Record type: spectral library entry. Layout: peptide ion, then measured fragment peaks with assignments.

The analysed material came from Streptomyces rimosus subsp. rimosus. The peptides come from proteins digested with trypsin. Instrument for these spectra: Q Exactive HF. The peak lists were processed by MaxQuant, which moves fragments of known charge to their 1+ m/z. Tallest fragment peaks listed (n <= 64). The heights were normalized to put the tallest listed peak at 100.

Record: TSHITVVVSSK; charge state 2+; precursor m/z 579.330
84.082 (I=21) imm K-NH3
86.097 (I=36) imm L/I
102.055 (I=7)
110.072 (I=100) imm H
112.088 (I=10)
115.087 (I=8)
120.081 (I=7)
129.103 (I=32) y1-H2O
130.087 (I=14) y1-NH3
136.076 (I=8)
147.113 (I=26) y1
157.097 (I=12)
158.092 (I=8)
166.062 (I=9)
167.081 (I=11)
175.119 (I=65)
181.097 (I=18)
185.092 (I=14)
191.087 (I=10)
195.074 (I=7)
199.108 (I=13)
201.124 (I=14)
209.092 (I=20)
209.140 (I=14)
212.104 (I=7)
218.151 (I=7)
223.156 (I=17)
225.099 (I=8)
234.146 (I=12) y2
235.108 (I=9)
237.136 (I=23)
251.150 (I=17)
277.120 (I=7)
287.136 (I=9)
294.154 (I=8)
304.162 (I=48)
308.136 (I=15) b3-H2O
321.178 (I=26) y3
326.146 (I=43) b3
408.229 (I=14)
420.246 (I=11) y4
431.238 (I=7)
439.233 (I=9) b4
515.280 (I=10)
519.315 (I=10) y5
522.280 (I=10)
546.263 (I=7)
561.308 (I=17)
563.246 (I=10)
567.326 (I=10)
633.298 (I=47)
639.350 (I=9) b6
719.431 (I=45) y7
738.417 (I=8) b7
746.382 (I=16)
792.472 (I=22)
832.513 (I=18) y8
833.393 (I=11)
920.510 (I=14)
930.465 (I=42)
930.472 (I=14)
969.575 (I=35) y9
1056.607 (I=9) y10
1497.737 (I=16)
Reliability: confident

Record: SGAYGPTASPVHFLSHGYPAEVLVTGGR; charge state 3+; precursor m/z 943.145
216.099 (I=15) b3
233.129 (I=14)
233.165 (I=11)
261.124 (I=8)
261.160 (I=9)
263.070 (I=17)
272.167 (I=6)
292.129 (I=5) internal-GAY
349.151 (I=6) internal-GAYG
377.112 (I=22)
389.183 (I=8) internal-AYGP
408.188 (I=5)
462.204 (I=5)
490.198 (I=18)
595.324 (I=11)
602.364 (I=6) y6
701.434 (I=6) y7
710.350 (I=5)
817.101 (I=6)
830.459 (I=7)
839.395 (I=6)
920.484 (I=8) y17²⁺
925.560 (I=24)
940.436 (I=12)
971.485 (I=7)
998.567 (I=61) y10
1011.475 (I=20)
1059.503 (I=5)
1063.049 (I=6)
1083.619 (I=15)
1085.532 (I=6)
1122.521 (I=7)
1139.538 (I=32)
1161.626 (I=6) y11
1174.589 (I=5)
1198.642 (I=18)
1218.650 (I=22) y12
1222.563 (I=8)
1231.621 (I=5)
1238.601 (I=11)
1299.663 (I=6)
1325.635 (I=10)
1346.637 (I=5)
1355.702 (I=9) y13
1366.688 (I=6)
1383.721 (I=8)
1394.767 (I=73)
1396.761 (I=12)
1422.681 (I=62)
1422.696 (I=24)
1442.749 (I=13) y14
1555.822 (I=10) y15
1702.914 (I=6) y16
1866.928 (I=7)
1884.973 (I=100)
2036.073 (I=44) y19
2123.110 (I=30) y20
2194.150 (I=18) y21
2374.235 (I=7) y23-H2O
2392.248 (I=73) y23
2449.274 (I=50) y24
2611.321 (I=7)
2779.308 (I=6)
3093.460 (I=13)
Reliability: confident

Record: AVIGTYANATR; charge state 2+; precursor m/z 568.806
84.045 (I=5)
84.082 (I=17)
86.097 (I=100) imm L/I
101.072 (I=6)
110.072 (I=20)
112.087 (I=3) imm R-NH3
115.087 (I=4)
129.103 (I=12)
136.076 (I=8) imm Y
141.103 (I=7)
143.118 (I=59) a2
147.113 (I=7)
158.093 (I=4) y1-NH3
159.076 (I=3) internal-GT
169.098 (I=8)
171.113 (I=52) b2
175.120 (I=27) y1
185.129 (I=3)
185.165 (I=5) internal-VI-CO
187.109 (I=4)
195.089 (I=4)
197.165 (I=4)
203.103 (I=7)
204.135 (I=3)
213.160 (I=3) internal-VI
215.103 (I=5)
237.121 (I=4)
254.151 (I=3)
255.110 (I=3)
255.146 (I=8)
272.133 (I=3)
272.169 (I=9)
276.167 (I=3) y2
284.125 (I=4)
325.189 (I=3)
338.107 (I=3)
347.204 (I=4) y3
384.148 (I=3)
401.179 (I=4)
426.251 (I=5)
426.344 (I=5)
444.214 (I=3)
454.244 (I=5)
454.339 (I=9)
461.247 (I=11) y4
474.744 (I=3) y9-H2O²⁺
475.247 (I=3) y9-H2O²⁺ isotope
504.258 (I=6)
532.287 (I=30) y5
532.802 (I=6)
541.274 (I=54)
551.291 (I=8)
612.384 (I=3)
694.388 (I=5)
695.348 (I=29) y6
795.432 (I=5)
796.395 (I=18) y7
835.405 (I=33) y8-H2O
853.416 (I=92) y8
906.467 (I=3)
924.477 (I=5)
948.487 (I=8) y9-H2O
966.501 (I=42) y9
1039.471 (I=3)
Reliability: confident